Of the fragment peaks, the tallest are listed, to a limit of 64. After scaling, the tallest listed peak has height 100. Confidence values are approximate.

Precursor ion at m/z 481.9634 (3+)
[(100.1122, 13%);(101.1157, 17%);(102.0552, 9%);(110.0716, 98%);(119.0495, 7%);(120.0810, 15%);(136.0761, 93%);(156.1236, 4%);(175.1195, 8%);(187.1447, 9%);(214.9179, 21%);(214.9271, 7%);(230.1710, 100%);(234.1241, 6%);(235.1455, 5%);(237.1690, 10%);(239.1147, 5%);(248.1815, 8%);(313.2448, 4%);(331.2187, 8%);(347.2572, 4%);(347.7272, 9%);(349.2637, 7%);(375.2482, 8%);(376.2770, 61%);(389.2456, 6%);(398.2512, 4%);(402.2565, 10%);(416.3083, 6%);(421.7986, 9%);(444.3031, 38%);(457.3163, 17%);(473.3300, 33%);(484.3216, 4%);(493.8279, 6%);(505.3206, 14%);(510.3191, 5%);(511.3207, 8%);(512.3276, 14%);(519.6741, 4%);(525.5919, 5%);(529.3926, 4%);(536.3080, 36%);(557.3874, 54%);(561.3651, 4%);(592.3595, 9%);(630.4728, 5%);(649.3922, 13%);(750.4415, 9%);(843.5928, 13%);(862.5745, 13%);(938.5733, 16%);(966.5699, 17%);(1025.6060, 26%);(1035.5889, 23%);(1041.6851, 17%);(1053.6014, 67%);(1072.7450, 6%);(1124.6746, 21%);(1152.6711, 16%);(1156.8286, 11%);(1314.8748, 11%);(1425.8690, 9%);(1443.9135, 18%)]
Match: (tmt)-TLLHTLC(cam)K(tmt), 99%
Formula: C59[13C]8H116N14[15N]2O16S
Error: -0.1 ppm
Matched intensity: 39%
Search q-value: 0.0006
Protein match: Cytoskeleton-associated protein 5 (CKAP5, Q14008)
Measured neutral mass: 1442.868 Da
Order taken from the database: none
Ions assigned: [(110.0716, "immonium H"), (230.1710, "intact tag"), (331.2187, "b1"), (347.7272, "b4++"), (376.2770, "y1"), (389.2456, "b5-H2O++"), (398.2512, "b5++"), (416.3083, "a2"), (444.3031, "b2"), (529.3926, "a3"), (536.3080, "y2"), (557.3874, "b3"), (649.3922, "y3"), (750.4415, "y4")]

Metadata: The biological material was derived from Homo sapiens. Sample details: strain: iPSC line with NKX2-1 GFP and SFTPC tdTomato reporters; material: iPSC-derived alveolar epithelial type 2 cells; genotype: doxycycline-inducible KRAS G12D in AAVS1; extract: whole proteome; tmt mix: doxycycline vs vehicle. Digestion was done with trypsin. The data come from Q Exactive HF-X. Multiply charged fragments may be listed at their singly charged m/z, since the data were charge-deconvoluted.